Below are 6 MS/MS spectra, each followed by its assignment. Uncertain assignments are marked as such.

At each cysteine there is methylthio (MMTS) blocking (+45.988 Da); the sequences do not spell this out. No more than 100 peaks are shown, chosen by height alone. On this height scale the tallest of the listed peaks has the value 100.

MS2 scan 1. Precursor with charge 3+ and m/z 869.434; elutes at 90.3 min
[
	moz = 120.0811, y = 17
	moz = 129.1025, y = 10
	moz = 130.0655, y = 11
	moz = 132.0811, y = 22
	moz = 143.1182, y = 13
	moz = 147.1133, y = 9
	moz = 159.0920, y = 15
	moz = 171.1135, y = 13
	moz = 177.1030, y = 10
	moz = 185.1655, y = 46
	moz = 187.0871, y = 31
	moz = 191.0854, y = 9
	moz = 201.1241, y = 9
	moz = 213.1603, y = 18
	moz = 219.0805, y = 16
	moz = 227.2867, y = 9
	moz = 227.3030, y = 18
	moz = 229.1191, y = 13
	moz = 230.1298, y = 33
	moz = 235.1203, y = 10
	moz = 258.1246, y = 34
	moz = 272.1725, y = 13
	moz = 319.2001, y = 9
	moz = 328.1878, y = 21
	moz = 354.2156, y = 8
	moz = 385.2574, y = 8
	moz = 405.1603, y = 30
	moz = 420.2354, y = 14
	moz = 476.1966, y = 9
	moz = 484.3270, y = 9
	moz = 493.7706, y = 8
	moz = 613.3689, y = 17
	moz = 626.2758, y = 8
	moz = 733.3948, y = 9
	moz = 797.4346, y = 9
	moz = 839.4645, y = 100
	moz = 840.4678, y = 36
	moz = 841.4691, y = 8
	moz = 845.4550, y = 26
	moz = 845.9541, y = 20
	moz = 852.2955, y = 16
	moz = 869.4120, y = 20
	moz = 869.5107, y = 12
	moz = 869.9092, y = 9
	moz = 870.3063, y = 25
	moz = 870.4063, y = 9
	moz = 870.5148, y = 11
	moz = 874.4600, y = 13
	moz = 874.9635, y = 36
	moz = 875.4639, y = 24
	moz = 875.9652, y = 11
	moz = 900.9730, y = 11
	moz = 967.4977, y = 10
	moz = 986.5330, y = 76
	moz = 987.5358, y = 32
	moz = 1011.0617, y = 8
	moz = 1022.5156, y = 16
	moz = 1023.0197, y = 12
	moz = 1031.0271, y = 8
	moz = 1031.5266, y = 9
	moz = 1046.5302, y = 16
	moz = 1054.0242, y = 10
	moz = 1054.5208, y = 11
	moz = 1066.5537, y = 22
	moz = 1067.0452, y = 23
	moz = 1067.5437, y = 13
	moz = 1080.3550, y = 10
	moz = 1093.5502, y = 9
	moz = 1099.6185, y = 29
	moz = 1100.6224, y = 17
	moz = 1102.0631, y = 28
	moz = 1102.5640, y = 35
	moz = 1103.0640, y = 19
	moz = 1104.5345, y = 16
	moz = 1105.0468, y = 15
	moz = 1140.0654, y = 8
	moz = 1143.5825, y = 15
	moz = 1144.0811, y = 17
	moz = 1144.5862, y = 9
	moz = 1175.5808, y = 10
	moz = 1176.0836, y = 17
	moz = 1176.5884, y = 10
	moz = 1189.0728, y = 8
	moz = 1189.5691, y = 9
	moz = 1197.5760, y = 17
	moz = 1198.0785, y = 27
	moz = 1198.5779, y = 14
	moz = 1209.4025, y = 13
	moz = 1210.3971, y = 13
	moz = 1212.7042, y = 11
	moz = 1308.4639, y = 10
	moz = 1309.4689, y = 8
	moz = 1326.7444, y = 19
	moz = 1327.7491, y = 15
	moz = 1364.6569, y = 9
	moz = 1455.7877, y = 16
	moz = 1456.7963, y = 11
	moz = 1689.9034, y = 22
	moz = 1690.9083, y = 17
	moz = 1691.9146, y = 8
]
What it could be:
1) VLDATDN[Deamidated]EPWGPHGTALAEIAQATK, probability 70%
2) something else, probability 30%
Fragment annotation:
y1-H2O: 129.10
y1: 147.11
W immonium: 159.09
a2: 185.17
b2: 213.16
y3: 319.20
b3: 328.19
y6-H2O: 613.37
y17^2+: 874.46
y20^2+: 1054.02
y20^2+ 13C: 1054.52
y11-NH3: 1099.62
y11-NH3 13C: 1100.62
y21^2+: 1104.53
y22^2+: 1140.07
y23-NH3^2+: 1189.07
y23-NH3^2+ 13C: 1189.57
y23^2+: 1197.58
y23^2+ 13C: 1198.08
y23^2+ 13C2: 1198.58

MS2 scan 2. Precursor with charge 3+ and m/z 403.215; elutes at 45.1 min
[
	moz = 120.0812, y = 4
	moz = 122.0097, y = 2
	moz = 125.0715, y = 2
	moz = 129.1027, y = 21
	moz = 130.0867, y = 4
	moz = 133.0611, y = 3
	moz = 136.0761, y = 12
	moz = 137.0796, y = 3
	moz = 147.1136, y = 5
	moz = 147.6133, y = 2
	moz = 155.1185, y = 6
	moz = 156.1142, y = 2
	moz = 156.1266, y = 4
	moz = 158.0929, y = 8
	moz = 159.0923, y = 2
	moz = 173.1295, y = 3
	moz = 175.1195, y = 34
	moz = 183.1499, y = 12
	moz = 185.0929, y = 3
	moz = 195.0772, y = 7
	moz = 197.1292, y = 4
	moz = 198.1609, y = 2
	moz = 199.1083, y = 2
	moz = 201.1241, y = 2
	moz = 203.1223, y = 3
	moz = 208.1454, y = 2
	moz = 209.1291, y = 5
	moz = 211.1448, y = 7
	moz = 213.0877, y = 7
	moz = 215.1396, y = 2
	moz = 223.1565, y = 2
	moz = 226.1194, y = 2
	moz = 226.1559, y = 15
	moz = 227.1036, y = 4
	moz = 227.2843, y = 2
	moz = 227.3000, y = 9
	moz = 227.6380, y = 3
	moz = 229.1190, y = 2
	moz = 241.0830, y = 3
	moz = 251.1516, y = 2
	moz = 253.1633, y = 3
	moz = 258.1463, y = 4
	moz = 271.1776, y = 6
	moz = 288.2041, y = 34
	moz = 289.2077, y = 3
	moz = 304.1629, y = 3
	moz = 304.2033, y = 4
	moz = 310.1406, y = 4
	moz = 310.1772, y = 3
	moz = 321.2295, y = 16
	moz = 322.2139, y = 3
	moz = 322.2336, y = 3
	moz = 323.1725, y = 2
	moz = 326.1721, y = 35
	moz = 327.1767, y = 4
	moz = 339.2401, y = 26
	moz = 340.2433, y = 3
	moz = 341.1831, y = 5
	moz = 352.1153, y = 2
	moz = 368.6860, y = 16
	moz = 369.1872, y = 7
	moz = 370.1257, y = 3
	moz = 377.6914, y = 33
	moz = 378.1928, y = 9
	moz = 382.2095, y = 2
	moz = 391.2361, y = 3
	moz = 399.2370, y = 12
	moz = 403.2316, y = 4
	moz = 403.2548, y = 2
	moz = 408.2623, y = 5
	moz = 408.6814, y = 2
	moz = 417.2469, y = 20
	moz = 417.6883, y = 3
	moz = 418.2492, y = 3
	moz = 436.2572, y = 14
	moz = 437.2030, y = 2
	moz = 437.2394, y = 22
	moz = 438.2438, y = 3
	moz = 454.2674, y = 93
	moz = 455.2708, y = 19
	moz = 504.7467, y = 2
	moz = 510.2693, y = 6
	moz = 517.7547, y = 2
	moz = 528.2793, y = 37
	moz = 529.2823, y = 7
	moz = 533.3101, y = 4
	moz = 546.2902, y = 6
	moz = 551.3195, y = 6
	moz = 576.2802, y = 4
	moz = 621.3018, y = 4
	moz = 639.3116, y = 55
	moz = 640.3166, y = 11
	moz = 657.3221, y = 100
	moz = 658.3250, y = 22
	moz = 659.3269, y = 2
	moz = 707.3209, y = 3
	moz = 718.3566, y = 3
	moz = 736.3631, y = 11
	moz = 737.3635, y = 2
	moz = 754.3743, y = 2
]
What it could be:
1) KPIDPEEE[Dehydrated]LR, probability 70%
2) KPIDPEE[Dehydrated]ELR, probability 15%
Fragment annotation (top candidate):
y1-NH3: 158.09
y1: 175.12
int(PI-CO): 183.15
int(DP-CO): 185.09
a2: 198.16
int(PE-CO): 199.11
int(ID-CO): 201.12
b2-H2O: 208.15
b2-NH3: 209.13
int(PI): 211.14
int(DP): 213.09
b2: 226.16
int(PE): 227.10
b4^2+: 227.64
int(ID): 229.12
int(EE[Dehydrated]): 241.08
y2-NH3: 271.18
y2: 288.20
y2 13C: 289.21
b3-H2O: 321.23
b3-NH3: 322.21
b3-H2O 13C: 322.23
int(PID): 326.17
int(PID) 13C: 327.18
b3: 339.24
b3 13C: 340.24
int(EEE[Dehydrated]-H2O): 352.12
y6-H2O^2+: 368.69
y6-H2O^2+ 13C: 369.19
int(EEE[Dehydrated]): 370.13
y6^2+: 377.69
y6^2+ 13C: 378.19
y3-NH3: 382.21
y3: 399.24
b4-H2O: 436.26
b4-NH3: 437.24
b4-NH3 13C: 438.24
b4: 454.27
b4 13C: 455.27
y4-H2O: 510.27
y4: 528.28
y4 13C: 529.28
b5-H2O: 533.31
b5: 551.32
y5-H2O: 639.31
y5-H2O 13C: 640.32
y5: 657.32
y5 13C: 658.33
y5 13C2: 659.33
y6-H2O: 736.36
y6-H2O 13C: 737.36
y6: 754.37

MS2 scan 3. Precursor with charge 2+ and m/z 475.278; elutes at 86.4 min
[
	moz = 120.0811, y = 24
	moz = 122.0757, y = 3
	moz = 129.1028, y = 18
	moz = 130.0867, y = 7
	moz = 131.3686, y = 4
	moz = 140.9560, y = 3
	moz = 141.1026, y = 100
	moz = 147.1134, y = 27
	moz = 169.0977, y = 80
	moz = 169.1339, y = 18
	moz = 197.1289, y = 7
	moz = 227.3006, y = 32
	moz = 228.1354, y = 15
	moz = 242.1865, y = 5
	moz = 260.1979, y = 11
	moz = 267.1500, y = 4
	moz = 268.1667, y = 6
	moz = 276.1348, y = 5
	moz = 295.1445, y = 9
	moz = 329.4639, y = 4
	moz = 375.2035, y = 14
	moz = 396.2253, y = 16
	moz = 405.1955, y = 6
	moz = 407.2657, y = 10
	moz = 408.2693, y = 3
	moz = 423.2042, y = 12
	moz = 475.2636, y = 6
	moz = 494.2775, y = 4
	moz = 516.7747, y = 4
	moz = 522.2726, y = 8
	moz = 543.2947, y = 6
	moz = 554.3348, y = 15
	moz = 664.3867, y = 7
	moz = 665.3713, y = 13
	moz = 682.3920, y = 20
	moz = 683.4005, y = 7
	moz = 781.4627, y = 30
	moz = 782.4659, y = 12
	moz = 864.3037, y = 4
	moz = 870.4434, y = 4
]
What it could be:
1) [Delta:H(2)C(2)]-AAVQFFLK, probability 90%
Fragment annotation:
F immonium: 120.08
y1-H2O: 129.10
y1-NH3: 130.09
a2: 141.10
y1: 147.11
b2: 169.10
int(VQ): 228.14
y2-H2O: 242.19
y2: 260.20
int(FF-CO): 267.15
b3: 268.17
int(QF): 276.13
int(FF): 295.14
int(VQF): 375.20
b4: 396.23
y3: 407.27
y3 13C: 408.27
int(QFF): 423.20
int(VQFF): 522.27
b5: 543.29
y4: 554.33
y5-NH3: 665.37
y5: 682.39
y5 13C: 683.40
y6: 781.46
y6 13C: 782.47

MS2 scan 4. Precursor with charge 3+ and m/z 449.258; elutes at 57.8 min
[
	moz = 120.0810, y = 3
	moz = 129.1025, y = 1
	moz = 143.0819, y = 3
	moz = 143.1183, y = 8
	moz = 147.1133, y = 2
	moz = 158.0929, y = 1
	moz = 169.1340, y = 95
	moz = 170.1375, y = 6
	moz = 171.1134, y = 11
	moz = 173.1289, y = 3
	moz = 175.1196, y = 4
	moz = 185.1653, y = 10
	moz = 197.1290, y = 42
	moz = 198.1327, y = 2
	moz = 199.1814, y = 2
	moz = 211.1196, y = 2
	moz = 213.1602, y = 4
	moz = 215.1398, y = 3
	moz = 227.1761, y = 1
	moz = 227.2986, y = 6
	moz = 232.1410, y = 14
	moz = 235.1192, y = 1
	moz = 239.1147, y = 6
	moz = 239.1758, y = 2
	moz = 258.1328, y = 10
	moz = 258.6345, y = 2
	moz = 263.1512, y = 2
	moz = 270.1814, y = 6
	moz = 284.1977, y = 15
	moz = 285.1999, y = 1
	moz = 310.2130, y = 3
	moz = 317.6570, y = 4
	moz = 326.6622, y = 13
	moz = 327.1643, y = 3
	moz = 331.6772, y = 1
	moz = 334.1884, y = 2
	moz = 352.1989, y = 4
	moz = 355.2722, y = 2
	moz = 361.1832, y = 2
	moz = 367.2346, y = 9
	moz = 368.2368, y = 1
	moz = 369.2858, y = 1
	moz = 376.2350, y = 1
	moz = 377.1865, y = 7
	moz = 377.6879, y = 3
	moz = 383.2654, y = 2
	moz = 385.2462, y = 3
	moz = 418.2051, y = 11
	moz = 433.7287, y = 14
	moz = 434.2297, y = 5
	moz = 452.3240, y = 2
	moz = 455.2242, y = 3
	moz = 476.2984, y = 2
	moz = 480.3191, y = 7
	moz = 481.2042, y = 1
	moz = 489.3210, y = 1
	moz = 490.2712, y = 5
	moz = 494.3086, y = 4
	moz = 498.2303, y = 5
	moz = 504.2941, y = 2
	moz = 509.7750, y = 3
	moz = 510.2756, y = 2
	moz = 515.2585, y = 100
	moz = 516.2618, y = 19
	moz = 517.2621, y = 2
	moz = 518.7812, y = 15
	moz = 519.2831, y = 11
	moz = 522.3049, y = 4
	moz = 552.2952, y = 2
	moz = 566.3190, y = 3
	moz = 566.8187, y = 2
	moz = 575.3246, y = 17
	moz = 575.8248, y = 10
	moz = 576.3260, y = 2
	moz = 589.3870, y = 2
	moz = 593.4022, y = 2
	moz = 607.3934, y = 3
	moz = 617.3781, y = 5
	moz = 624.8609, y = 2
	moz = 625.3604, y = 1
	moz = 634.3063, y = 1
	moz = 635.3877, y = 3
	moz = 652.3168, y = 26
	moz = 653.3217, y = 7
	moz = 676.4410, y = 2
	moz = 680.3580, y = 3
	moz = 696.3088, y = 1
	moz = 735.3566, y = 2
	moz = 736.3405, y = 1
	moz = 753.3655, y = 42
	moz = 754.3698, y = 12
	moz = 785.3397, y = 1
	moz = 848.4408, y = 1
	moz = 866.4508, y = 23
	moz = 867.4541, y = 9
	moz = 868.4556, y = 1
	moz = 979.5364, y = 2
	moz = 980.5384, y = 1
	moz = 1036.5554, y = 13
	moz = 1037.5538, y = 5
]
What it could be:
1) PVIGILTHPGEGR, probability 99%
Fragment annotation:
int(IG-CO): 143.12
y1-NH3: 158.09
a2: 169.13
a2 13C: 170.14
int(IG): 171.11
y1: 175.12
int(VI-CO): 185.17
b2: 197.13
b2 13C: 198.13
int(IL-CO): 199.18
int(TH-CO): 211.12
int(VI): 213.16
int(LT): 215.14
int(IL): 227.18
y2: 232.14
int(HP): 235.12
int(TH): 239.11
y5^2+: 258.13
y5^2+ 13C: 258.63
int(VIG): 270.18
int(IGI): 284.20
int(IGI) 13C: 285.20
b3: 310.21
y6-H2O^2+: 317.66
y6^2+: 326.66
y6^2+ 13C: 327.16
int(LTH-H2O): 334.19
int(LTH): 352.20
y3: 361.18
b4: 367.23
b4 13C: 368.24
y7^2+: 377.19
y7^2+ 13C: 377.69
int(VIGI): 383.27
int(GILT): 385.25
y4: 418.21
y8^2+: 433.73
y8^2+ 13C: 434.23
a5: 452.32
b5: 480.32
y9^2+: 490.27
y5-NH3: 498.23
y10-H2O^2+: 509.78
y10-H2O^2+ 13C: 510.28
y5: 515.26
y5 13C: 516.26
y5 13C2: 517.26
y10^2+: 518.78
y10^2+ 13C: 519.28
y11-H2O^2+: 566.32
y11-H2O^2+ 13C: 566.82
y11^2+: 575.32
y11^2+ 13C: 575.82
y11^2+ 13C2: 576.33
b6: 593.40
y12^2+: 624.86
y12^2+ 13C: 625.36
y6-H2O: 634.31
y6: 652.32
y6 13C: 653.32
b7-H2O: 676.44
y7-H2O: 735.36
y7-NH3: 736.34
y7: 753.37
y7 13C: 754.37
y8-H2O: 848.44
y8: 866.45
y8 13C: 867.45
y8 13C2: 868.46
y9: 979.54
y9 13C: 980.54
y10: 1036.56
y10 13C: 1037.55

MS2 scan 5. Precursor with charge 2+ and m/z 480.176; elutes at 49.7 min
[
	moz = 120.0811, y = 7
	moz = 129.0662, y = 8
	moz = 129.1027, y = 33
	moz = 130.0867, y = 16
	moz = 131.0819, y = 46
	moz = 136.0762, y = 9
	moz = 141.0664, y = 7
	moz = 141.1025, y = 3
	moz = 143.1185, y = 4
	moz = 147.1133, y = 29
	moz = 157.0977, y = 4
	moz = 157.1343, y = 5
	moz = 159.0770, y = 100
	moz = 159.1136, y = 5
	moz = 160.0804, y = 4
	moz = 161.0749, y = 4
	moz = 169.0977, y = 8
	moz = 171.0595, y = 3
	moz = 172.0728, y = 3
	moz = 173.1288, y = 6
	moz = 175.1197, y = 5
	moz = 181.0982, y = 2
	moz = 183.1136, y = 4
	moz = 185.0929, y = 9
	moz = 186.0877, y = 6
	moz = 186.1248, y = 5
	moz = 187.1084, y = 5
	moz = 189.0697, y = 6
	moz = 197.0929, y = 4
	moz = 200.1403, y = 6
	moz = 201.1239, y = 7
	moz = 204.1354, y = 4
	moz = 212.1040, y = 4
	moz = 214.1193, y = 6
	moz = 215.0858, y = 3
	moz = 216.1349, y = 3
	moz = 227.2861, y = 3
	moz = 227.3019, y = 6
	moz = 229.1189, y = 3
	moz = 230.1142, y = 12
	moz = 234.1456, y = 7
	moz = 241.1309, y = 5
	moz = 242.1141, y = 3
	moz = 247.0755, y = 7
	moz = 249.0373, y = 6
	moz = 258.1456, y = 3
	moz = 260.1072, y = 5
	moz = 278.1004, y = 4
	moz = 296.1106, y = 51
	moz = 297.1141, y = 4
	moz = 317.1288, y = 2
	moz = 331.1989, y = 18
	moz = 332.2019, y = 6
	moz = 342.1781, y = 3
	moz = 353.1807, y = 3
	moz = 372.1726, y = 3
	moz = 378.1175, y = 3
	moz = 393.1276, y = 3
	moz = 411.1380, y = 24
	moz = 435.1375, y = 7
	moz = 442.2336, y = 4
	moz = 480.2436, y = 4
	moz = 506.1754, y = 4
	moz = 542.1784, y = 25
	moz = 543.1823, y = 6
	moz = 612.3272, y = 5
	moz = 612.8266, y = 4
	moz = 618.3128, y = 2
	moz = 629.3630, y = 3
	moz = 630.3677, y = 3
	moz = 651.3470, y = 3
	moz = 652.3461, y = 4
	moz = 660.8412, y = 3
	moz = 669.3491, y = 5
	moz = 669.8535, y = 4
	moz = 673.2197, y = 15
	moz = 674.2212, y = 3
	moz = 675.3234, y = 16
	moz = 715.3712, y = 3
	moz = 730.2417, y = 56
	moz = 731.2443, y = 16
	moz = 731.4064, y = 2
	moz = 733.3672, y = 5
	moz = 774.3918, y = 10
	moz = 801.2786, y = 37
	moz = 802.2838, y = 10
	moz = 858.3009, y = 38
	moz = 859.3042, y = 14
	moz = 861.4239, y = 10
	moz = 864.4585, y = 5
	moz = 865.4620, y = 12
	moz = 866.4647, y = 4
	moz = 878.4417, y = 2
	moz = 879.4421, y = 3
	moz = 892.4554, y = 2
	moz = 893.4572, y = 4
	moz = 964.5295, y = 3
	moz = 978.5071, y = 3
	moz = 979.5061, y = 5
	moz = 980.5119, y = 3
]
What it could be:
1) TGAGMMDCK, probability 99%
Fragment annotation:
int(GA): 129.07
y1-H2O: 129.10
y1-NH3: 130.09
a2: 131.08
b2-H2O: 141.07
y1: 147.11
b2: 159.08
b2 13C: 160.08
int(GM-CO): 161.07
int(GAG): 186.09
int(GM): 189.07
b3-H2O: 212.10
b3: 230.11
int(MD): 247.08
int(AGM): 260.11
y2-H2O: 278.10
y2: 296.11
y2 13C: 297.11
int(GAGM): 317.13
int(MMD): 378.12
y3-H2O: 393.13
y3: 411.14
int(GMMD): 435.14
y4: 542.18
y4 13C: 543.18
y5: 673.22
y5 13C: 674.22
y6: 730.24
y6 13C: 731.24
y7: 801.28
y7 13C: 802.28
y8: 858.30
y8 13C: 859.30

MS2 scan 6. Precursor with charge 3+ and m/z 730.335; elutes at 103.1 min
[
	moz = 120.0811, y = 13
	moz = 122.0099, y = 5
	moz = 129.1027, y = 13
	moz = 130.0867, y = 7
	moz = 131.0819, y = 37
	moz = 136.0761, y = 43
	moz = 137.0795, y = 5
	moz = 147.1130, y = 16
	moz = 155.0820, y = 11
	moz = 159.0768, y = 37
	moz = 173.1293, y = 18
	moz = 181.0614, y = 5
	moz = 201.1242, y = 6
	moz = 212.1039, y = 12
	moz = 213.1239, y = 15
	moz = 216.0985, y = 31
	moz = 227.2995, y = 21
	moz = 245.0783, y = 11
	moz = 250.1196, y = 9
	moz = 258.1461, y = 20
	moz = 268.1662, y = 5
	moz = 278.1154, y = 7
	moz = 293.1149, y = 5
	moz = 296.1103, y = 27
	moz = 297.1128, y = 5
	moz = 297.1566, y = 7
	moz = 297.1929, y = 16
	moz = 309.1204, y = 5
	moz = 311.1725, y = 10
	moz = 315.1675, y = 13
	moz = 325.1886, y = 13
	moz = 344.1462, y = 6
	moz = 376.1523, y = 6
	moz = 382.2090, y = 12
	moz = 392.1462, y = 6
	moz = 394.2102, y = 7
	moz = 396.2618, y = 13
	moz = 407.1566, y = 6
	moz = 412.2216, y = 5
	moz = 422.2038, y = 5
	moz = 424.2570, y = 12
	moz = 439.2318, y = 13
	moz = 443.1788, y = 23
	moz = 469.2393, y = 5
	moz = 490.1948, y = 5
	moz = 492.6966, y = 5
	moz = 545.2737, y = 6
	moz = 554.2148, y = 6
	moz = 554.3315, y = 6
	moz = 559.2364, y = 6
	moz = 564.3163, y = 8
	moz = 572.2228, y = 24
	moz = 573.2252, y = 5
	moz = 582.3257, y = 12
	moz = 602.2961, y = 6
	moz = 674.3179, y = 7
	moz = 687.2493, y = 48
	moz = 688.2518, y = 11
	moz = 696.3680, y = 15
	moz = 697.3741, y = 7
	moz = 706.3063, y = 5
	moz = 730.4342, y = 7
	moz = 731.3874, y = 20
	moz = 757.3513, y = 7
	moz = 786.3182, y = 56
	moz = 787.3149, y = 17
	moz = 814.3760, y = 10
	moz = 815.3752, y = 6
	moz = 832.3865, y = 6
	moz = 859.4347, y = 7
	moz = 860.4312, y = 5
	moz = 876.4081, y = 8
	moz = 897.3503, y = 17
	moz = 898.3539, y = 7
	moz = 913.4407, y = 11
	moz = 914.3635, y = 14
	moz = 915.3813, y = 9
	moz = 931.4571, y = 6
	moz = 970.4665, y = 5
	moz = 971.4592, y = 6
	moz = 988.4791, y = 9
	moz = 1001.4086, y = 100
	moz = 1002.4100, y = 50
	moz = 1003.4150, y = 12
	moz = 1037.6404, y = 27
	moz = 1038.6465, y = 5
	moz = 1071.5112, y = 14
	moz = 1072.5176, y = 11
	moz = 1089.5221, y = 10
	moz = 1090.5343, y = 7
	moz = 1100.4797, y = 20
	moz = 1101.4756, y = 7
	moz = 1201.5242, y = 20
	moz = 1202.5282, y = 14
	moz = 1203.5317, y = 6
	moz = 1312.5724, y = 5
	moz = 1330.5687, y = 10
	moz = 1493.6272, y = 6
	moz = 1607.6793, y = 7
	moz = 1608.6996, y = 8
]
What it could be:
1) SAVGPGINYETVSQVDEFCK, probability 99%
Fragment annotation:
F immonium: 120.08
y1-H2O: 129.10
y1-NH3: 130.09
a2: 131.08
Y immonium: 136.08
Y immonium 13C: 137.08
y1: 147.11
int(GP): 155.08
b2: 159.08
int(TV-CO): 173.13
int(TV): 201.12
int(GPG): 212.10
int(SQ): 216.10
int(DE): 245.08
int(NY-CO): 250.12
b3: 258.15
int(PGI): 268.17
int(NY): 278.12
int(YE): 293.11
y2: 296.11
y2 13C: 297.11
b4-H2O: 297.16
int(VGPG): 311.17
b4: 315.17
int(AVGP): 325.19
int(VDE): 344.15
int(PGIN): 382.21
int(DEF): 392.15
b5-H2O: 394.21
int(NYE): 407.16
b5: 412.22
y3: 443.18
b6: 469.24
y8-NH3^2+: 492.70
int(PGINY): 545.27
y4-H2O: 554.21
a7: 554.33
b7-H2O: 564.32
y4: 572.22
y4 13C: 573.23
b7: 582.33
int(PGINYE): 674.32
y5: 687.25
y5 13C: 688.25
b8: 696.37
b8 13C: 697.37
y6: 786.32
y6 13C: 787.31
b9: 859.43
b9 13C: 860.43
y7-NH3: 897.35
y7-NH3 13C: 898.35
b10-H2O: 970.47
b10: 988.48
y8: 1001.41
y8 13C: 1002.41
y8 13C2: 1003.42
b11-H2O: 1071.51
b11-H2O 13C: 1072.52
b11: 1089.52
b11 13C: 1090.53
y9: 1100.48
y9 13C: 1101.48
y10: 1201.52
y10 13C: 1202.53
y10 13C2: 1203.53
y11: 1330.57
y12: 1493.63
y13: 1607.68

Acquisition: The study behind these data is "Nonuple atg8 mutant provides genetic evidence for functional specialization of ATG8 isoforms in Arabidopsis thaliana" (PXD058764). The material is from Arabidopsis thaliana. The study tests whether the nine ATG8 isoforms of Arabidopsis thaliana have specialised functions, using a nonuple atg8 mutant complemented with single isoforms. Proximity labelling proteomics (TurboID fused to ATG8A or ATG8H, with TurboID alone as control) in seedlings under nitrogen starvation or control medium identifies isoform-specific interactors. Sample details: strain: Col-0; material: seedlings, 7-day-old; extract: streptavidin pull-down of biotinylated proteins, on-bead trypsin digest. Cleaved with trypsin. The mass spectrometer used was Orbitrap Exploris 480, with HCD as the fragmentation method.